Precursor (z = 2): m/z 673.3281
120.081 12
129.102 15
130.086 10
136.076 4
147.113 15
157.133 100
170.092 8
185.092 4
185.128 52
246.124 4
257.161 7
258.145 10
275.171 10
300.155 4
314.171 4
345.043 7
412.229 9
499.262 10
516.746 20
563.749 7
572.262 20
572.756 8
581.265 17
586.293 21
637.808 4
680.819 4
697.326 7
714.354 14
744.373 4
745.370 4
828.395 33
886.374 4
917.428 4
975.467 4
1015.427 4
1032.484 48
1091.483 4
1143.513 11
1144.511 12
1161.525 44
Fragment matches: 120.08 immonium F, 129.10 y1-H2O, 130.09 y1-NH3, 147.11 y1, 157.13 a2, 185.13 b2, 257.16 y2-H2O, 258.15 y2-NH3, 275.17 y2, 300.16 IEG internal, 314.17 b3, 412.23 y3, 499.26 y4, 516.75 y9^2, 572.26 y10-H2O^2, 572.76 y10-NH3^2, 581.27 y10^2, 586.29 y5, 637.81 y11^2, 697.33 y6-NH3, 714.35 y6, 828.40 y7, 975.47 y8, 1032.48 y9, 1143.51 y10-H2O, 1144.51 y10-H2O M+1, 1161.53 y10
Shortlist:
1) AIEGFNQSSHQK: very high, 99%
Modifications: none
Elemental formula: C57H88N18O20
Calculated mass: 1344.6422 Da
Mass error: -0.4 ppm
Protein match: UDP-N-acetylhexosamine pyrophosphorylase (UAP1, Q16222)
Taxon: Homo sapiens
Neutral mass: 1344.642 Da
Order not shown by the fragments: none

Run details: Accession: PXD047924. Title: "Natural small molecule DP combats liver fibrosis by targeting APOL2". Sample source (organism): Homo sapiens. The sample: strain: LX-2; material: hepatic stellate cells (live-cell labeling); comparison: 20 µM DP-PT probe versus 20 µM DP-PT probe plus 100 µM DP. The protein sample was treated with trypsin for digestion. How were the spectra acquired? On Q Exactive, using HCD.